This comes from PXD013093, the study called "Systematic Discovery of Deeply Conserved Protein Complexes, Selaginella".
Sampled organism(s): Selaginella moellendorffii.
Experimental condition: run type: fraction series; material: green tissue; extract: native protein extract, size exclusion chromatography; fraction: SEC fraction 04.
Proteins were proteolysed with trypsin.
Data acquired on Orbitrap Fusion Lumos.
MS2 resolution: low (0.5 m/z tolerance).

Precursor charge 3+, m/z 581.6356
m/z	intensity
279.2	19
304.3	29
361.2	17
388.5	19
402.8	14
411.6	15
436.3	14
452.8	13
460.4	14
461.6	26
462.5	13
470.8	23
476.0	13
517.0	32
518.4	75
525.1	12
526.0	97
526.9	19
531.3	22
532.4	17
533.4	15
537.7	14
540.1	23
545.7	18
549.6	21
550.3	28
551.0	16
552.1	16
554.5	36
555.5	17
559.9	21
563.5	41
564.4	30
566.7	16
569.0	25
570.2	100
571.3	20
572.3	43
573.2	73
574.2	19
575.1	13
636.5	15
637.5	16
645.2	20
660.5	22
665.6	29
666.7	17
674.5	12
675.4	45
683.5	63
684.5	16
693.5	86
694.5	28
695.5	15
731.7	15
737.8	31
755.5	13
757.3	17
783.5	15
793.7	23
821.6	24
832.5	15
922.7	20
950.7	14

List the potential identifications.
TLHTIVQEQGSLDSSK
Confidence: near certain
Alternative assignments: n/a

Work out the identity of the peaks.
mz,ion
526.0,b9++
693.5,y7
554.5,b10++
517.0,b9-H2O++
665.6,b6
694.5,y7 isotope
821.6,y8 or y15++
793.7,b7
540.1,y10++
549.6,y5
922.7,b8
411.6,y8++
636.5,y6
950.7,y9
436.3,y4
476.0,y9++
755.5,b14++